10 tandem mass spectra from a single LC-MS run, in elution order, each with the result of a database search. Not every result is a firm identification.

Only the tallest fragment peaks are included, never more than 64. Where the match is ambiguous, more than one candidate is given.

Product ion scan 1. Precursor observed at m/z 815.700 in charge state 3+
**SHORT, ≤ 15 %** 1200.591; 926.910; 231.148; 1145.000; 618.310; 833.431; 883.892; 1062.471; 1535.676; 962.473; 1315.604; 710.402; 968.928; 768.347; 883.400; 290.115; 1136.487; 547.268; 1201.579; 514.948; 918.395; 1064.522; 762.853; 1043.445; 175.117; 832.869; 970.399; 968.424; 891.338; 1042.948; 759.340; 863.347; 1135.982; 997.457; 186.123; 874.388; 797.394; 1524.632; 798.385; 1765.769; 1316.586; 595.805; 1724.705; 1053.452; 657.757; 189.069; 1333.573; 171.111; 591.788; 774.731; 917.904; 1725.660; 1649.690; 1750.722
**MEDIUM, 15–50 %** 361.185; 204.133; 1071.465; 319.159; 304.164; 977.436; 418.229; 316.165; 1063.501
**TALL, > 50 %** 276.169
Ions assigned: 186.123: y2-H2O | 189.069: internal GM | 204.133: y2 | 276.169: a2 | 290.115: internal GMT | 304.164: b2 | 319.159: y3 | 361.185: b3 | 418.229: y4 | 547.268: y5 | 591.788: y11-H2O 2+ | 618.310: y6 | 759.340: y14-H2O 2+ | 768.347: y14 2+ | 832.869: y15 2+ | 833.431: y8 | 874.388: y16-H2O 2+ | 883.400: y16 2+ | 917.904: y17-H2O 2+ | 918.395: y17-NH3 2+ | 926.910: y17 2+ | 962.473: y9 | 968.424: y18-H2O 2+ | 968.928: y18-NH3 2+ | 977.436: y18 2+ | 1042.948: y19 2+ | 1043.445: y19 2+ iso1 | 1062.471: y20-H2O 2+ | 1071.465: y20 2+ | 1135.982: y21-H2O 2+ | 1136.487: y21-NH3 2+ | 1145.000: y21 2+ | 1200.591: y11 | 1315.604: y12 | 1535.676: y14 | 1765.769: y16
Best hit: [Carbamidomethyl]-VFGMTSTEGYDHTESKAEVDGK, probability 85%
PTMs: carbamidomethylation on the N-terminus | Formula: C103H157N27O40S | Calculated monoisotopic mass: 2444.0802 Da | Intensity explained: 77% | Precursor neutral mass: 2444.078 Da

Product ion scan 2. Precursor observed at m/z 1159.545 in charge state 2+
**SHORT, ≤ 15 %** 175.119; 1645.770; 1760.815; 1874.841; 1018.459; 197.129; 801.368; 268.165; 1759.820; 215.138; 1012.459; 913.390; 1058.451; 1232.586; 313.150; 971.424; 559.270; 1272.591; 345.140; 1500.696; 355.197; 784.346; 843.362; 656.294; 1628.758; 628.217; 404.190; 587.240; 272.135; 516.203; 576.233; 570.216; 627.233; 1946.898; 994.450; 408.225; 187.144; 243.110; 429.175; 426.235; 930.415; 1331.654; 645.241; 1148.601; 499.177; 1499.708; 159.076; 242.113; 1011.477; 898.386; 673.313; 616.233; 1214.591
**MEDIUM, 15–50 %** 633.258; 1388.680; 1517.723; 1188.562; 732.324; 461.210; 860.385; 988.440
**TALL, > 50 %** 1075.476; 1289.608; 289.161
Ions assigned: 159.076: internal AS | 175.119: y1 | 187.144: a2 | 197.129: b2-H2O | 215.138: b2 | 243.110: internal NQ | 268.165: b3-H2O | 272.135: y2-NH3 | 289.161: y2 | 345.140: internal ASAD | 355.197: b4-H2O | 404.190: y3 | 426.235: b5-H2O | 429.175: internal ADNQ | 461.210: y4 | 559.270: b6 | 616.233: y5-NH3 | 633.258: y5 | 656.294: b7-NH3 | 673.313: b7 | 732.324: y6 | 784.346: b8-NH3 | 801.368: b8 | 843.362: y7-NH3 | 860.385: y7 | 913.390: b9-NH3 | 930.415: b9 | 971.424: y8-NH3 | 988.440: y8 | 1011.477: b10-H2O | 1012.459: b10-NH3 | 1058.451: y9-NH3 | 1075.476: y9 | 1188.562: y10 | 1272.591: y11-NH3 | 1289.608: y11 | 1388.680: y12 | 1499.708: y13-H2O | 1500.696: y13-NH3 | 1517.723: y13 | 1628.758: y14-NH3 | 1645.770: y14 | 1759.820: y15 | 1760.815: y15 iso1 | 1874.841: y16
Best hit: LTASADNQEVTISQQVD[Carbamidomethyl]GDNR, probability 75%
Precursor neutral mass: 2317.075 Da

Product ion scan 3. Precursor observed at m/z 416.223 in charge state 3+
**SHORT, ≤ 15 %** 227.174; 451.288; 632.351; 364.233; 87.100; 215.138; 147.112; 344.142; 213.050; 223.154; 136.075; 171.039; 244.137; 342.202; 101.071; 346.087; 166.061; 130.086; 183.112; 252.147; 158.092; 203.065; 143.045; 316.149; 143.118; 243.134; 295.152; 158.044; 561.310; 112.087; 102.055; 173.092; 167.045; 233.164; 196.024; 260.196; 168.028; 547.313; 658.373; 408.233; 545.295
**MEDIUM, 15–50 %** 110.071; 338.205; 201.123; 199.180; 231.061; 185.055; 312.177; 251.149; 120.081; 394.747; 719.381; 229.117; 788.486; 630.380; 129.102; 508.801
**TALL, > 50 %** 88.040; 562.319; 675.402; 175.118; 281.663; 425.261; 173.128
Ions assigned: 88.040: a1 | 110.071: Imm-H | 112.087: Imm-R-NH3 | 158.092: y1-NH3 | 175.118: y1 | 199.180: internal LI-CO | 201.123: internal DL-CO | 203.065: a2 | 213.050: b2-H2O | 223.154: internal LH-CO | 227.174: internal LI | 229.117: internal DL | 231.061: b2 | 251.149: internal LH | 281.663: y4 2+ | 295.152: y2-NH3 | 312.177: y2 | 338.205: y5 2+ | 342.202: internal DLI | 344.142: internal N[Deamidated]DL | 346.087: b3 | 364.233: internal ILH | 394.747: y6 2+ | 408.233: y3-NH3 | 425.261: y3 | 451.288: y7 2+ | 508.801: y8 2+ | 545.295: y4-NH3 | 562.319: y4 | 658.373: y5-NH3 | 675.402: y5 | 788.486: y6
Best hit: DN[Deamidated]DLILHLHR, probability 98%
PTMs: deamidation on N2 | Formula: C54H87N17O17 | Calculated monoisotopic mass: 1245.6466 Da | Intensity explained: 71% | Precursor neutral mass: 1245.647 Da

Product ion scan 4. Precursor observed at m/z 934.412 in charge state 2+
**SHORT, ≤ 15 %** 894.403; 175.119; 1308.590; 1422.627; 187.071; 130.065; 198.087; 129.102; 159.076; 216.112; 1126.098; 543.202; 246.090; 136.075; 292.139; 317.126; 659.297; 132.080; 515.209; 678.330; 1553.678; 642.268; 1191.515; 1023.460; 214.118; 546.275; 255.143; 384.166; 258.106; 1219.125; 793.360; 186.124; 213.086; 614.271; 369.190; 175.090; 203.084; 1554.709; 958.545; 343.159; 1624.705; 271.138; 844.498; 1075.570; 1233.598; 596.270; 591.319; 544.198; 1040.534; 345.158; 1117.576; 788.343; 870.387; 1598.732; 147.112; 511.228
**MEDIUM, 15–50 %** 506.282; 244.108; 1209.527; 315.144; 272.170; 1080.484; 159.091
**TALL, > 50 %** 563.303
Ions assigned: 159.091: Imm-W | 175.090: internal AM-CO | 175.119: y1 | 186.124: internal NV-CO | 203.084: internal AM | 213.086: internal DP | 214.118: internal NV | 216.112: a2 | 244.108: b2 | 246.090: internal MN | 255.143: y2-NH3 | 272.170: y2 | 292.139: internal PH[Carbamidomethyl] | 315.144: b3 | 317.126: internal AMN | 343.159: internal NVE | 345.158: internal MNV | 543.202: b5-NH3 | 546.275: y4-NH3 | 563.303: y4 | 642.268: b6-NH3 | 659.297: b6 | 678.330: y5 | 788.343: b7 | 793.360: y6 | 894.403: y7 | 1080.484: y8 | 1191.515: y9-H2O | 1209.527: y9 | 1308.590: y10 | 1422.627: y11 | 1553.678: y12 | 1624.705: y13
Best hit: GWAMNVEWTDDPH[Carbamidomethyl]PR, probability 70%; alternatively GWAMNVEWTDD[Carbamidomethyl]PHPR, probability 5%
Precursor neutral mass: 1866.809 Da

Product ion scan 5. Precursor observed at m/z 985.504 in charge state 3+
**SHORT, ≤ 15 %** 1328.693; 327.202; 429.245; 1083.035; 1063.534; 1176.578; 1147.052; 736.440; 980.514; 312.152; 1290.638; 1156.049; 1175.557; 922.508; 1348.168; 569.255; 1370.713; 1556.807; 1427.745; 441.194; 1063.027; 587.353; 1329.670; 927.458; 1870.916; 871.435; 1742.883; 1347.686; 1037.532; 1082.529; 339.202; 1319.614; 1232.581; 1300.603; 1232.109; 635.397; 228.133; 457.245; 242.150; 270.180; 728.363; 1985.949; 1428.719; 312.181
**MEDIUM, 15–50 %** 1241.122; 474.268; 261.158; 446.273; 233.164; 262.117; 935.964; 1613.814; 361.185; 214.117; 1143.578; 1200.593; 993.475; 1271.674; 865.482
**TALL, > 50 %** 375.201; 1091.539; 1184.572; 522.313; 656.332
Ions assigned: 214.117: internal NV | 233.164: a2 | 261.158: b2 | 262.117: internal FN | 270.180: internal VIG | 312.152: internal PVD | 312.181: y2 | 327.202: internal NVI | 361.185: internal FNV | 375.201: b3 | 441.194: internal EPVD | 446.273: a4 | 457.245: b4-NH3 | 474.268: b4 | 522.313: y4 | 569.255: internal PVDEQ | 587.353: b5 | 635.397: y5 | 656.332: y10-NH3 2+ | 736.440: y6 | 865.482: y7 | 871.435: y14 2+ | 927.458: y15-NH3 2+ | 935.964: y15 2+ | 993.475: y16 2+ | 1037.532: y8 | 1082.529: y18-H2O 2+ | 1083.035: y18-NH3 2+ | 1091.539: y18 2+ | 1147.052: y19-H2O 2+ | 1156.049: y19 2+ | 1175.557: y20-H2O 2+ | 1184.572: y20 2+ | 1200.593: y9 | 1232.109: y21-H2O 2+ | 1232.581: y21-NH3 2+ | 1241.122: y21 2+ | 1290.638: y22 2+ | 1328.693: y10 | 1347.686: y23 2+ | 1427.745: y11 | 1556.807: y12 | 1613.814: y13 | 1870.916: y15 | 1985.949: y16
Best hit: IFNVIGEPVDEQGEVKYD[Carbamidomethyl]ETLPIHR, probability 40%; alternatively IFNVIGEPVDEQGEVKYDE[Carbamidomethyl]TLPIHR, probability 20%; alternatively IFNVIGEPVDEQGEVK[Carbamidomethyl]YDETLPIHR, probability 10%
Precursor neutral mass: 2953.490 Da

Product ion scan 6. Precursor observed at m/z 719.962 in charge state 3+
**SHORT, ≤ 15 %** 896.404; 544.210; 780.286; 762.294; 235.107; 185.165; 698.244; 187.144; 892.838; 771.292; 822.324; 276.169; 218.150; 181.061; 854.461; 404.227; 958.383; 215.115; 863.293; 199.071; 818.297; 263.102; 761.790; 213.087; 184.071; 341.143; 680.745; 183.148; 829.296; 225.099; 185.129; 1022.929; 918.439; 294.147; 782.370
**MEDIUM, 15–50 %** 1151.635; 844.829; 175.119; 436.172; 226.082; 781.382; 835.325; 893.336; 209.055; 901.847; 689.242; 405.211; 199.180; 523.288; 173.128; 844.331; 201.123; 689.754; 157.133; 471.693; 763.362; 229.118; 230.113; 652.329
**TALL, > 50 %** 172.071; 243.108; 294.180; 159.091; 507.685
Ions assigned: 157.133: internal AI-CO | 159.091: Imm-W | 172.071: b2 | 185.129: internal AI | 201.123: internal ID-CO | 215.115: a3 | 225.099: b3-H2O | 226.082: b3-NH3 | 229.118: internal ID | 230.113: internal TQ | 235.107: internal DF-CO | 243.108: b3 | 263.102: internal DF | 276.169: y2-H2O | 294.180: y2 | 404.227: y3-H2O | 405.211: y3-NH3 | 523.288: y4 | 652.329: y5 | 761.790: y12-H2O 2+ | 762.294: y12-NH3 2+ | 763.362: y6-H2O | 781.382: y6 | 835.325: y13-H2O 2+ | 844.331: y13 2+ | 844.829: y13 2+ iso1 | 892.838: y14-H2O 2+ | 893.336: y14-NH3 2+ | 896.404: y7 | 901.847: y14 2+ | 958.383: y15 2+
Best hit: NGAIDFGWDTFDEETQFK + a calcium ion in place of two protons (+37.947 Da) (site open), probability 90%
Precursor neutral mass: 2156.864 Da

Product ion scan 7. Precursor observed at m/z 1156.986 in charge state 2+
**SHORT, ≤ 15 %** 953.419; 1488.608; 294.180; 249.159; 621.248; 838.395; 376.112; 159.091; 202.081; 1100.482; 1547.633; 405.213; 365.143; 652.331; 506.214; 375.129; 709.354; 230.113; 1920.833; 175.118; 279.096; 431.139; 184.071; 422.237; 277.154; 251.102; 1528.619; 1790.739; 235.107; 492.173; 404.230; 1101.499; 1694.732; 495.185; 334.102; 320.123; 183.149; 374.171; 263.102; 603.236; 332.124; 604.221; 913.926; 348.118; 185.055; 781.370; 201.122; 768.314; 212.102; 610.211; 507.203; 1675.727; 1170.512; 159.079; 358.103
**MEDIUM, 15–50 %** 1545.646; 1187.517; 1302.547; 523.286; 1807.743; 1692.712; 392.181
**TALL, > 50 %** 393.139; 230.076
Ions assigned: 159.091: Imm-W | 202.081: a2 | 212.102: internal TQ-H2O | 230.076: b2 | 230.113: internal TQ | 235.107: internal SF | 251.102: internal DY-CO | 263.102: internal DF | 277.154: y2-NH3 | 279.096: internal DY | 294.180: y2 | 320.123: internal DFG | 365.143: a3 | 375.129: b3-H2O | 376.112: b3-NH3 | 392.181: internal DYI | 393.139: b3 | 404.230: y3-H2O | 405.213: y3-NH3 | 422.237: y3 | 431.139: internal DE[Carbamidomethyl]E | 507.203: internal DYID | 523.286: y4 | 603.236: b5-H2O | 604.221: b5-NH3 | 621.248: b5 | 652.331: y5 | 768.314: b6 | 838.395: y6 | 953.419: y7 | 1100.482: y8 | 1187.517: y9 | 1302.547: y10 | 1488.608: y11 | 1528.619: y12-NH3 | 1545.646: y12 | 1692.712: y13 | 1807.743: y14 | 1920.833: y15
Best hit: NDYIDFGWDSFDE[Carbamidomethyl]ETQFK, probability 30%; alternatively NDYIDFGWDSFDEE[Carbamidomethyl]TQFK, probability 20%; alternatively NDYIDFGWDSFD[Carbamidomethyl]EETQFK, probability 20%
Precursor neutral mass: 2311.957 Da

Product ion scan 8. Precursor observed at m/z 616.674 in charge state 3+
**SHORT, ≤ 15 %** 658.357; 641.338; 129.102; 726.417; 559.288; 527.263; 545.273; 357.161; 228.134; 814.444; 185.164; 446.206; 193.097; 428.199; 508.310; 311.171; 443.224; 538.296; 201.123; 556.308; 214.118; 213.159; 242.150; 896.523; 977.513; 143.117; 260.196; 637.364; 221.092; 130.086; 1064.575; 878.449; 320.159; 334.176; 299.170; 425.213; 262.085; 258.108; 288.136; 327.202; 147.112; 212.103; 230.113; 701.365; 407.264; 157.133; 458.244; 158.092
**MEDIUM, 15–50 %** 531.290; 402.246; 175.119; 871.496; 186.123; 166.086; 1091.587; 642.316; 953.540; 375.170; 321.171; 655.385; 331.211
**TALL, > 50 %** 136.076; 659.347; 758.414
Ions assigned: 129.102: a1 | 136.076: Imm-Y | 158.092: y1-NH3 | 175.119: y1 | 185.164: internal LV-CO | 193.097: internal GY-CO | 213.159: internal LV | 221.092: internal GY | 228.134: internal VQ | 230.113: internal QE-CO | 258.108: internal QE | 320.159: internal VGY | 321.171: y6-H2O 2+ | 327.202: internal AVVG | 331.211: y3 | 334.176: internal GYL | 357.161: b3-H2O | 375.170: b3 | 402.246: y4 | 531.290: y5 | 559.288: b5 | 641.338: y6-H2O | 642.316: y6-NH3 | 658.357: b6 | 659.347: y6 | 758.414: y7 | 814.444: b8 | 871.496: y8 | 977.513: b9 | 1091.587: y10
Best hit: [Carbamyl]-ISMLAVVGYLVQEAGVR, probability 70%
Precursor neutral mass: 1847.000 Da

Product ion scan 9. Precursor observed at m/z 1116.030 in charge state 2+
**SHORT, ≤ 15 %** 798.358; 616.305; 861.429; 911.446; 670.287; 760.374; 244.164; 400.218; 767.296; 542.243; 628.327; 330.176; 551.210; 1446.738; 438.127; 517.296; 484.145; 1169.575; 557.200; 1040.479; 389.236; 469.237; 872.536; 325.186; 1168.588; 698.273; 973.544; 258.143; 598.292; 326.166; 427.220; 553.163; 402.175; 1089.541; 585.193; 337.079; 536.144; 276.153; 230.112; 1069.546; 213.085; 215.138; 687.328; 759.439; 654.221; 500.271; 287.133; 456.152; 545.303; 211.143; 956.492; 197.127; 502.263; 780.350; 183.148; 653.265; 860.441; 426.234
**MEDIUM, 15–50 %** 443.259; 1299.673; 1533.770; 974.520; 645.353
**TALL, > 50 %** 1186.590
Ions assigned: 183.148: internal LP-CO | 197.127: b2-H2O | 211.143: internal LP | 213.085: internal PD | 215.138: b2 | 230.112: internal TQ | 258.143: y2-H2O | 276.153: y2 | 287.133: internal TQG | 325.186: b3-H2O | 326.166: b3-NH3 | 337.079: internal QGC[Trioxidation] | 389.236: y3 | 400.218: b4 | 427.220: internal PDLT | 438.127: internal TQGC[Trioxidation] | 484.145: internal QGC[Trioxidation]F | 500.271: y4-NH3 | 517.296: y4 | 542.243: internal PDLTD | 551.210: b5 | 628.327: y5-NH3 | 645.353: y5 | 670.287: a6 | 698.273: b6 | 760.374: y6 | 767.296: b7-H2O | 861.429: y7 | 956.492: y8-H2O | 974.520: y8 | 1089.541: y9 | 1168.588: y10-H2O | 1169.575: y10-NH3 | 1186.590: y10 | 1299.673: y11 | 1446.738: y12 | 1533.770: y13
Best hit: LTQGC[Trioxidation]FSFLPDLTDQQIEK, probability 90%
PTMs: trioxidation on C5 | Formula: C97H151N23O35S | Calculated monoisotopic mass: 2230.0464 Da | Intensity explained: 66% | Precursor neutral mass: 2230.045 Da

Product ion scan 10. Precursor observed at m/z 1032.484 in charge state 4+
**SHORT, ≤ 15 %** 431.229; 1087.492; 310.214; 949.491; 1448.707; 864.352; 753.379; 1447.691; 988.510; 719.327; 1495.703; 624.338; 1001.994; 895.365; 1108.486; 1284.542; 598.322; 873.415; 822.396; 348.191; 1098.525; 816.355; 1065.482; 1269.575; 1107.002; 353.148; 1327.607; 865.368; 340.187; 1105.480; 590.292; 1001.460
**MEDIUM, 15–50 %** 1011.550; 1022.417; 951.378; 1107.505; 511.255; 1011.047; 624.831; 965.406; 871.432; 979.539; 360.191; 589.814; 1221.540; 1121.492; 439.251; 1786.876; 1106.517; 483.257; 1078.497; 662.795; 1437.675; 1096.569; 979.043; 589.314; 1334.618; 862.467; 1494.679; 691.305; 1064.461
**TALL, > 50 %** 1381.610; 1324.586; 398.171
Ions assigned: 310.214: internal VLP | 348.191: internal AYI | 360.191: internal PYV | 398.171: b3 | 431.229: internal PYVA | 483.257: a4 | 511.255: b4 | 624.338: b5 | 691.305: y12 2+ | 753.379: b6 | 864.352: y7 | 951.378: y8 | 1001.460: b18 2+ | 1022.417: y9 | 1078.497: b20-H2O 2+ | 1087.492: b20 2+ | 1121.492: y10 | 1269.575: b11-H2O | 1284.542: y11 | 1381.610: y12 | 1494.679: y13
Best hit: YAYIIENDGFTEKAEAEGATFAAAVLPYVASC[Carbamidomethyl]NAED[Carbamidomethyl]AK, probability 20%; alternatively YAYIIENDGFTEKAEAEGATFAAAVLPYVASC[Carbamidomethyl]NAE[Carbamidomethyl]DAK, probability 20%
Precursor neutral mass: 4125.907 Da

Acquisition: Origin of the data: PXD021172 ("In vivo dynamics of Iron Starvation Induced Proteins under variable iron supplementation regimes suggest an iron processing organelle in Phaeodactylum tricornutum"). The biological source of the sample is Phaeodactylum tricornutum. Sample conditions: material: cells. Peptides were produced with trypsin as the protease. The mass spectrometer was Q Exactive Plus.